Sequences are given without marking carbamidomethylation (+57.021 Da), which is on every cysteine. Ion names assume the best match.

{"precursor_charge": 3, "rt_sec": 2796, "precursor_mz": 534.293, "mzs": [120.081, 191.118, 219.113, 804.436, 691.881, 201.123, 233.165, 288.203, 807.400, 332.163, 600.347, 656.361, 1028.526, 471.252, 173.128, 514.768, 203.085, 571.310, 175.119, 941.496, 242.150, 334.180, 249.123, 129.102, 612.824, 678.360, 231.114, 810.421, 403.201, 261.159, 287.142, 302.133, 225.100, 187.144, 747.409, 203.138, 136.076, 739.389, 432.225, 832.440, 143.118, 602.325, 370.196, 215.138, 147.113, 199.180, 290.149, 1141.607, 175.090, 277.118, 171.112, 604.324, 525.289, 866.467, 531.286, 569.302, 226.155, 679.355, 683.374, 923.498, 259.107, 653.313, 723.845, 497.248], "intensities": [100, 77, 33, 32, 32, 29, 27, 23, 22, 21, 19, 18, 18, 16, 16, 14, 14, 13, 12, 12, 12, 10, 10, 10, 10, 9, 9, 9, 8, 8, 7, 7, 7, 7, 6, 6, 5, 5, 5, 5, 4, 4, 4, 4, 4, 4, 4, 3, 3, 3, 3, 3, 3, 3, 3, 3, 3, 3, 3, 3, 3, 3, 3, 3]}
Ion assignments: [(120.081, "immonium F"), (143.118, "int. GI-CO"), (171.112, "int. GI"), (173.128, "int. IS-CO"), (175.119, "y_1"), (187.144, "int. TL-CO"), (191.118, "a_2"), (201.123, "int. IS"), (215.138, "int. TL"), (219.113, "b_2"), (225.100, "int. SH"), (242.150, "int. AGI"), (288.203, "y_2"), (290.149, "b_3"), (471.252, "y_8^2"), (514.768, "y_9^2"), (571.310, "y_10^2"), (600.347, "y_5"), (656.361, "y_12^2"), (691.881, "y_13^2"), (747.409, "y_6"), (804.436, "y_7"), (941.496, "y_8"), (1028.526, "y_9"), (1141.607, "y_10")]
Best match: AFAGIISHGFPNTLR
Conf.: 99%
Alternative assignments: none
Modifications: none; Chemical formula: C74H113N21O19; Theoretical neutral mass: 1599.8522 Da; Share of listed intensity explained: 65%; Protein: Cytochrome b-c1 complex subunit 8 (PSYICH_LOCUS4723, A0A9P0G8J7); Position in protein: 26-40; Species: Psylliodes chrysocephalus; Residues whose order the peaks leave open: A1-F2, G4-I5, P11-T13

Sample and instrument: Organism(s): Psylliodes chrysocephalus. Recorded for this sample: material: whole body, adult females (pool of 4). Digestion: trypsin. Acquired on Q Exactive with HCD.